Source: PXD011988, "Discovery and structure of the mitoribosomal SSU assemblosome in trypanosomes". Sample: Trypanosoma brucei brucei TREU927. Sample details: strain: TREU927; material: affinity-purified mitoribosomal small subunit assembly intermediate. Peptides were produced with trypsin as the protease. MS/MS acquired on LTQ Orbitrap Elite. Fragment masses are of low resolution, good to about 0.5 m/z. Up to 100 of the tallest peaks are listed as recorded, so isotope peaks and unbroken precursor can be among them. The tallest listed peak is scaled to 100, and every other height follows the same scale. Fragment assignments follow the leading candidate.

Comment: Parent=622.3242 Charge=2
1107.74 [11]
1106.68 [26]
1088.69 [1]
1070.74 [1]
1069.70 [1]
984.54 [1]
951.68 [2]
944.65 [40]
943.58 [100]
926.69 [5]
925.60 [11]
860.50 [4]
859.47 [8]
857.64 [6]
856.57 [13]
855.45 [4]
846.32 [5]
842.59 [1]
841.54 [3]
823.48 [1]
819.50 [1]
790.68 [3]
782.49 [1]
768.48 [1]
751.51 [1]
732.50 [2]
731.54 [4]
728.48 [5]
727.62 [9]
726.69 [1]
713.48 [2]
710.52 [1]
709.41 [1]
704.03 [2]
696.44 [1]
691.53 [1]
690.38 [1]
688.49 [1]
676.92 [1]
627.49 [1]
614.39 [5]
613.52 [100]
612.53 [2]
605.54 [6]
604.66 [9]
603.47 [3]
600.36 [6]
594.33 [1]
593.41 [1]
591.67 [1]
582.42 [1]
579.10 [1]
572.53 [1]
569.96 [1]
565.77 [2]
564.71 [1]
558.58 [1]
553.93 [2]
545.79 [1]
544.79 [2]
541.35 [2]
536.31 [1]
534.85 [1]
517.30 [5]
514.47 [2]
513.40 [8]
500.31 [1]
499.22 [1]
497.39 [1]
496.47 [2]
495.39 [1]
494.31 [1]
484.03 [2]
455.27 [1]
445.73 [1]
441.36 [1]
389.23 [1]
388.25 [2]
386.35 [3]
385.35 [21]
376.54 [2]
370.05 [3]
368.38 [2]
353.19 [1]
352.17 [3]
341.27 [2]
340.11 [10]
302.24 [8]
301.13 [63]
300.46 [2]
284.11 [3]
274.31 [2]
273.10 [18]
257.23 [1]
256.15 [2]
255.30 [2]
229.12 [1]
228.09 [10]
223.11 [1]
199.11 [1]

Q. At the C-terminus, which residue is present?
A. Arginine, i.e. R.

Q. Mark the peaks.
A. y3 +PLR 385.35 | y4 +Q 513.40 | y6 +TI 727.62 | y7 +E 856.57 | y8 +S 943.58 | y9 +Y 1106.68 | y9^2 553.93 | b2 +HY 301.13 | b3 +S 388.25 | b4 +E 517.30 | b6 +TI 731.54 | b7 +Q 859.47 | y8-H2O 925.60 | b5-H2O 600.36 | b7-H2O 841.54 | a2 273.10 | precursor-H2O^2 613.52 | y3+i 386.35 | y4+i 514.47 | y6+i 728.48 | b6+i 732.50 | b7-H2O+i 842.59 | y7+i 857.64 | b7+i 860.50 | y8-H2O+i 926.69 | y8+i 944.65 | y9+i 1107.74

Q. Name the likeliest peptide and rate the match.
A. HYSETIQPLR
Posterior probability: 99%